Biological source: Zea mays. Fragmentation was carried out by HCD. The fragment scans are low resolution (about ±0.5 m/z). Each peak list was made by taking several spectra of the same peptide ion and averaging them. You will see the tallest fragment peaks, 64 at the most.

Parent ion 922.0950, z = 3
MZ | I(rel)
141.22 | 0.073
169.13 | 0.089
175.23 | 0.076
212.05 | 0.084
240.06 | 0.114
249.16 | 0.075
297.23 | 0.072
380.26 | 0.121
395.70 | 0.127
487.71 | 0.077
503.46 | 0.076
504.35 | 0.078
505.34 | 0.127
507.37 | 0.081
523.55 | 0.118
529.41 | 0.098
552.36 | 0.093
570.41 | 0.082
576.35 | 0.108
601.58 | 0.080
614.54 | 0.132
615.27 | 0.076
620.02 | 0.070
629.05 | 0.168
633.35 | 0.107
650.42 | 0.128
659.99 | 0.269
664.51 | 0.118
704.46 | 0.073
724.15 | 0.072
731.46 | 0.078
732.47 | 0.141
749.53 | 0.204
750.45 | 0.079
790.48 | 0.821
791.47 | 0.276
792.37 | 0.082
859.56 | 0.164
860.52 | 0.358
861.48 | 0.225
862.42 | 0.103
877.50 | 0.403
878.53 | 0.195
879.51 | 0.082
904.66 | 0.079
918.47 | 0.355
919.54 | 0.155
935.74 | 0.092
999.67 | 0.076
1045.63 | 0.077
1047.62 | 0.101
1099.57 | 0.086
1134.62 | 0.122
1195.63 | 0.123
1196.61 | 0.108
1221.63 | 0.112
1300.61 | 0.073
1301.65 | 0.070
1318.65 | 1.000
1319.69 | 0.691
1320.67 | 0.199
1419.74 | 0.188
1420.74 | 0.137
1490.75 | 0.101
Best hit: QHGAQAGVQPAAGTATPSSEGAPGENMSR
Chance of being right: 99%
Chemical formula: C111H178N38O43S
Calculated monoisotopic mass: 2763.2631 Da
Order not shown by the fragments: Q1-A6, A12-T14, P23-E25, N26-S28
Peak labels: 175.23: y1+ | 507.37: y4+ | 790.48: y7+ | 395.70: y7++ | 861.48: y8+ | 918.47: y9+ | 1047.62: y10+ | 1134.62: y11+ | 1221.63: y12+ | 1318.65: y13+ | 659.99: y13++ | 1419.74: y14+ | 1490.75: y15+ | 860.52: y18++ | 297.23: b6++ | 650.42: b7+ | 749.53: b8+ | 877.50: b9+ | 487.71: b10++ | 1045.63: b11+ | 523.55: b11++ | 724.15: b16++ | 1300.61: y13-H2O+ | 935.74: y20-H2O++ | 999.67: y21-H2O++ | 249.16: b2-NH3+ | 504.35: b5-H2O+ | 505.34: b5-NH3+ | 576.35: b6-NH3+ | 633.35: b7-NH3+ | 731.46: b8-H2O+ | 732.47: b8-NH3+ | 1099.57: b12-NH3+ | 629.05: b14-H2O++ | 664.51: b15-H2O++ | 859.56: b19++ or b9-H2O+ | 750.45: b8+ 13C | 791.47: y7+ 13C | 862.42: y8+ 13C | 878.53: b9+ 13C | 919.54: y9+ 13C | 1319.69: y13+ 13C | 1420.74: y14+ 13C